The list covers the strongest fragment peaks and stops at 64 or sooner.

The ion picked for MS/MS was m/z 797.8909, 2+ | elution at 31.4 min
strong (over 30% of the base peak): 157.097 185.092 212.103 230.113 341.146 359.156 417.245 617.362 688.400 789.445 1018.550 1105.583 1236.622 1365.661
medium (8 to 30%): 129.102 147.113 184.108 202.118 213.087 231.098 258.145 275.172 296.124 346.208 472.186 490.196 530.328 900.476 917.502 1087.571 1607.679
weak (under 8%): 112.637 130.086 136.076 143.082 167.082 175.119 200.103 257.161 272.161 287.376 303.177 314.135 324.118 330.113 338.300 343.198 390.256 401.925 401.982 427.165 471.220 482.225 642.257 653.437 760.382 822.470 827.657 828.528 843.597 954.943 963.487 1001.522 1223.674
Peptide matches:
1. (cam)-ATEMSTQTASLAAQK (confidence 0.65)
2. none of these (confidence 0.35)
Measured neutral mass: 1593.767 Da
Interpreted peaks:
147.11	y1
275.17	y2
346.21	y3
417.25	y4
530.33	y5
617.36	y6
688.40	y7
789.45	y8
917.50	y9
1018.55	y10
1105.58	y11
1236.62	y12
1365.66	y13
230.11	b2
359.16	b3
490.20	b4
129.10	y1-H2O
130.09	y1-NH3
257.16	y2-H2O
258.15	y2-NH3
900.48	y9-NH3
1001.52	y10-NH3
1087.57	y11-H2O
212.10	b2-H2O
341.15	b3-H2O
472.19	b4-H2O
202.12	a2
143.08	internal-AA
200.10	internal-AQ
213.09	internal-TE-H2O
231.10	internal-TE
272.16	internal-ASL
343.20	internal-ASLA

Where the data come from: Sampled organism(s): Schistosoma mansoni. The sample: material: esophageal fragment; time: adult, 45 days after mouse infection. Cleavage enzyme: trypsin.